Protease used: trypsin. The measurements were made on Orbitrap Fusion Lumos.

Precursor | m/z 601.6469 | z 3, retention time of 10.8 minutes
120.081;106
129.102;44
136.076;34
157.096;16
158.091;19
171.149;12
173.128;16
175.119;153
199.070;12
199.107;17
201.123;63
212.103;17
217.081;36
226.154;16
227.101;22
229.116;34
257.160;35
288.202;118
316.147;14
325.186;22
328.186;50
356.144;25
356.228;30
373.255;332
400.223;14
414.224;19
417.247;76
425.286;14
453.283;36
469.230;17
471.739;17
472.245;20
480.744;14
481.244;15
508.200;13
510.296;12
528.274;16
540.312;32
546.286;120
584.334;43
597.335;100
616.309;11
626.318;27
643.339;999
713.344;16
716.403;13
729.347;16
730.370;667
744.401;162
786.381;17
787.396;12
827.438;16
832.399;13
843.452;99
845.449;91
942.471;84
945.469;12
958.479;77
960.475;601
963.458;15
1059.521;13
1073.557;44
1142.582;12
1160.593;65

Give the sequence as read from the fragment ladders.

Neutral precursor mass: 1801.919 Da, from m/z 601.6469 at charge 3+.

y ladder, read from the C-terminal end, beginning with water plus a proton (19.018):
y1 175.119: +156.101 = R
y2 288.202: +113.083 = L/I
y3 417.247: +129.045 = E
y4 546.286: +129.039 = E
y5 643.339: +97.053 = P
y6 730.370: +87.031 = S
y7 843.452: +113.082 = L/I
y8 958.479: +115.027 = D
y9 1059.521: +101.042 = T
Last y -> MH+ (whole peptide): 743.41 = a gap, left open

For the b series, read from the N-terminus and start from a proton (1.007):
b2 226.154: +225.147 = maybe K + P; order not shown
b4 453.283: +227.129 = maybe A + R, or L/I + N, or Q + V; order not shown
b5 540.312: +87.029 = S
b6 597.335: +57.023 = G
b7 744.401: +147.066 = F
b8 845.449: +101.048 = T
b9 960.475: +115.026 = D
b10 1073.557: +113.082 = L/I
b11 1160.593: +87.036 = S

The steps fix <gap 225.147><gap 227.129>SGFTDLSPEELR, where a mass stands for residues that they leave open. I and L are not distinguished.

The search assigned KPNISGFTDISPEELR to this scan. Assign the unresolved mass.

KP accounts for the 225.147 gap (calc. 225.148).
NI accounts for the 227.129 gap (calc. 227.127).
The peptide's calculated mass is 1801.921 Da.

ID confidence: 99%
Peak identities:
  643.339 y5
  730.370 y6
  960.475 b9
  744.401 b7
  175.119 y1
  546.286 y4
  288.202 y2
  120.081 immonium F
  597.335 b6
  843.452 y7
  845.449 b8
  942.471 b9-H2O
  958.479 y8
  417.247 y3
  1160.593 b11
  201.123 internal IS
  1073.557 b10
  453.283 b4
  217.081 internal TD
  229.116 internal DI
  540.312 b5
  626.318 y5-NH3
  356.144 internal PEE
  325.186 internal PNI
  227.101 internal PE
  158.091 y1-NH3
  414.224 b8-H2O 2+
  199.107 internal PE-CO
  471.739 b9-H2O 2+
  212.103 internal PN
  469.230 internal PEEL
  827.438 b8-H2O
  173.128 internal IS-CO
  226.154 b2
  528.274 y4-H2O
  713.344 y6-NH3
  481.244 b9 2+ isotope
  316.147 internal DIS
  400.223 y3-NH3
  480.744 b9 2+
  425.286 a4
  716.403 a7
  1059.521 y9
  199.070 internal TD-H2O
  1142.582 b11-H2O
  616.309 internal PNISGF